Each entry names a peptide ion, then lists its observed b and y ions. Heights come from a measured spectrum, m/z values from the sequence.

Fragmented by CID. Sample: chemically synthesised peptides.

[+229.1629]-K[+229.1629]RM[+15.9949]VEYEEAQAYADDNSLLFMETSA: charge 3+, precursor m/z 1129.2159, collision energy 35
(1351.18 | 1000) "b19^2"
(1424.71 | 560) "b20^2"
(1080.05 | 530) "b14^2"
(905.48 | 500) "b11^2"
(1294.64 | 450) "b18^2"
(987.01 | 440) "b12^2"
(869.96 | 360) "b10^2"
(1490.24 | 340) "b21^2"
(1022.53 | 230) "b13^2"
(1342.58 | 200) "y12"
(805.93 | 160) "b9^2"
(998.49 | 160) "y9"
(1238.10 | 150) "b17^2"
(1137.56 | 110) "b15^2"
(770.42 | 100) "b8^2"
(798.37 | 100) "y7"
(1112.53 | 90) "y10"
(559.84 | 80) "b5^2"
(685.29 | 80) "y6"
(1554.76 | 80) "b22^2"
(989.63 | 70) "b4"
(1194.58 | 70) "b16^2"
(705.89 | 60) "b7^2"
(587.43 | 40) "b1"
(1410.78 | 40) "b7"
(538.22 | 30) "y5"
(1539.82 | 30) "b8"
(1576.68 | 30) "y14"
(743.53 | 20) "b2"
(911.45 | 20) "y8"
(1227.56 | 20) "y11"
(1413.62 | 20) "y13"
(1605.28 | 20) "b23^2"
(1648.80 | 20) "b24^2"
(1775.78 | 20) "y16"
(641.37 | 10) "b6^2"
(1281.74 | 10) "b6"
(1647.72 | 10) "y15"
(1846.82 | 10) "y17"

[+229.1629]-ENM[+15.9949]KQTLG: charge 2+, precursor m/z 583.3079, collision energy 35
(546.32 | 1000) "y5"
(489.25 | 367) "b6^2"
(876.44 | 111) "b5"
(807.40 | 89) "y7"
(438.73 | 78) "b5^2"
(290.17 | 67) "y3"
(359.21 | 67) "b1"
(748.39 | 67) "b4"
(374.70 | 56) "b4^2"
(473.26 | 56) "b2"
(418.23 | 44) "y4"
(189.12 | 33) "y2"
(977.49 | 22) "b6"
(404.21 | 11) "y7^2"
(693.36 | 11) "y6"

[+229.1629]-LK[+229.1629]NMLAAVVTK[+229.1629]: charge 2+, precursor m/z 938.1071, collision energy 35
(376.28 | 1000) "y1"
(1398.89 | 820) "b9"
(766.98 | 680) "y10^2"
(1499.94 | 670) "b10"
(477.32 | 660) "y2"
(1299.82 | 640) "b8"
(817.53 | 580) "y6"
(1058.68 | 560) "b5"
(1200.75 | 490) "b7"
(576.39 | 480) "y3"
(1129.72 | 430) "b6"
(600.88 | 360) "b7^2"
(746.50 | 330) "y5"
(675.46 | 310) "y4"
(650.41 | 300) "b8^2"
(700.51 | 290) "b2"
(1175.70 | 260) "y9"
(814.56 | 250) "b3"
(930.62 | 240) "y7"
(565.36 | 210) "b6^2"
(945.60 | 160) "b4"
(699.95 | 150) "b9^2"
(1061.66 | 130) "y8"
(529.84 | 100) "b5^2"
(1532.96 | 100) "y10"
(750.47 | 70) "b10^2"
(343.25 | 50) "b1"
(588.35 | 20) "y9^2"

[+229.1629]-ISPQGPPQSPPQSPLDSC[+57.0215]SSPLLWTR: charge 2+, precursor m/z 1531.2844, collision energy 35
(1206.59 | 1000) "y10"
(1940.95 | 630) "y17"
(1121.62 | 500) "b9"
(1855.98 | 250) "b16"
(1034.58 | 170) "b8"
(1175.58 | 160) "y21^2"
(1943.01 | 150) "b17"
(785.47 | 140) "y6"
(1316.64 | 140) "y24^2"
(1618.79 | 140) "y14"
(712.42 | 130) "b5"
(1321.62 | 130) "y11"
(1360.16 | 130) "y25^2"
(1119.56 | 110) "y9"
(655.40 | 100) "b4"
(1843.90 | 100) "y16"
(970.98 | 80) "y17^2"
(1443.78 | 80) "b12"
(1078.53 | 70) "y19^2"
(1204.09 | 70) "y22^2"
(1434.70 | 70) "y12"
(1218.67 | 60) "b10"
(1315.72 | 60) "b11"
(922.45 | 40) "y16^2"
(959.53 | 40) "y8"
(1627.86 | 40) "b14"
(462.25 | 30) "y3"
(809.90 | 30) "y14^2"
(872.50 | 30) "y7"
(873.93 | 30) "y15^2"
(906.52 | 30) "b7"
(1014.50 | 30) "y18^2"
(1268.12 | 30) "y23^2"
(1740.95 | 30) "b15"
(1746.85 | 30) "y15"
(430.29 | 20) "b2"
(766.38 | 20) "y13^2"
(809.47 | 20) "b6"
(1127.05 | 20) "y20^2"
(527.34 | 10) "b3"
(575.33 | 10) "y4"

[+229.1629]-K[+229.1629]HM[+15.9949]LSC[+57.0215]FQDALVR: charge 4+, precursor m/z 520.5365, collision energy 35
(502.94 | 1000) "b8^3"
(541.28 | 649) "b9^3"
(573.34 | 629) "y5"
(504.75 | 402) "y8^2"
(564.96 | 299) "b10^3"
(616.34 | 299) "b6^2"
(701.39 | 299) "y6"
(458.31 | 247) "y4"
(689.87 | 247) "b7^2"
(387.27 | 217) "y3"
(460.25 | 217) "b7^3"
(411.23 | 196) "b6^3"
(536.32 | 155) "b5^2"
(602.65 | 134) "b11^3"
(492.81 | 124) "b4^2"
(357.88 | 113) "b5^3"
(274.19 | 103) "y2"
(498.24 | 103) "y12^3"
(635.68 | 103) "b12^3"
(351.20 | 93) "y6^2"
(424.73 | 82) "y7^2"
(587.43 | 52) "b1"
(753.90 | 52) "b8^2"
(175.12 | 41) "y1"
(436.26 | 41) "b3^2"
(848.46 | 41) "y7"
(362.75 | 31) "b2^2"
(811.42 | 31) "b9^2"
(846.93 | 31) "b10^2"
(287.17 | 21) "y5^2"
(291.18 | 21) "b3^3"
(328.87 | 21) "b4^3"
(548.27 | 21) "y9^2"
(604.81 | 21) "y10^2"
(724.49 | 21) "b2"
(229.66 | 10) "y4^2"
(1008.49 | 10) "y8"